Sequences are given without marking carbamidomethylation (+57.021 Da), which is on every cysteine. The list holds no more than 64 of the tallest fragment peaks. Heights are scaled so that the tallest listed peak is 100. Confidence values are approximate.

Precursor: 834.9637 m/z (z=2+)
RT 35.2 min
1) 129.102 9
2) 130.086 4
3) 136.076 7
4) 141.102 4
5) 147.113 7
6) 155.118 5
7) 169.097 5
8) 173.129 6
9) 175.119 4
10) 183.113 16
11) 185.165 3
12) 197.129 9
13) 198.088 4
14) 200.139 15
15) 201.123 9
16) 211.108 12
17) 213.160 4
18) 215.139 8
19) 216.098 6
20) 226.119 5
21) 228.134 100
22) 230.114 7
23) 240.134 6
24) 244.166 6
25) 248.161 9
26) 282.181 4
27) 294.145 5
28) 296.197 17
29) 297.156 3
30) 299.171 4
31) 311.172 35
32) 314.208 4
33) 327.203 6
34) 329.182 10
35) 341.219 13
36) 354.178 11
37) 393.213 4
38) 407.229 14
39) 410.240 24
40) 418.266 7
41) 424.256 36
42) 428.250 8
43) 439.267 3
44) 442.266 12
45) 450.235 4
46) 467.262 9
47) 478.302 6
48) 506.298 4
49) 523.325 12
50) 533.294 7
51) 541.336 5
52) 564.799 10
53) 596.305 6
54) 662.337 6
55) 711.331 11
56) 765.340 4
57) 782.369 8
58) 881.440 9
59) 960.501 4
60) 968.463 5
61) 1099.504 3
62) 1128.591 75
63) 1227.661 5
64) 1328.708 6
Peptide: LNITVPAANIEDAVTK
Conf.: very high, 99%
Other candidates: -
Precursor mass error: +2.1 ppm
Share of listed intensity explained: 75%
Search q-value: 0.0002
Protein match: Trigger factor (tig, A0A191W2Z4)
Residues: 15-30
Protein's organism: Vibrio anguillarum
Precursor neutral mass: 1667.913 Da
Order not shown by the fragments: L1-N2, P6-A7, A8-I10, A13-V14
Annotated peaks:
228.134 → b2
1128.591 → y11
424.256 → b4-H2O
311.172 → internal-NIT-H2O
296.197 → internal-ITV-H2O
183.113 → internal-TV-H2O
200.139 → a2
341.219 → b3
442.266 → b4
211.108 → b2-NH3
523.325 → b5-H2O
354.178 → internal-PAAN
564.799 → y11++
329.182 → internal-NIT
248.161 → y2
197.129 → internal-VP
129.102 → y1-H2O
201.123 → internal-TV
467.262 → internal-PAANI
428.250 → internal-NITV
215.139 → internal-IT
418.266 → y4
533.294 → y5
147.113 → y1
662.337 → y6
173.129 → internal-TV-CO
240.134 → internal-PAA
1328.708 → y13
596.305 → internal-PAANIE
169.097 → internal-PA
541.336 → b5
1227.661 → y12
141.102 → internal-PA-CO
960.501 → y9
299.171 → internal-ANI
314.208 → internal-ITV
130.086 → y1-NH3

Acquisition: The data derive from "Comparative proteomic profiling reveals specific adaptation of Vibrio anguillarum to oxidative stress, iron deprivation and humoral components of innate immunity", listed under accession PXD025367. Material from Vibrio anguillarum was analysed. Protease for the digest: trypsin. Spectra were acquired by HCD fragmentation; the instrument was Q Exactive.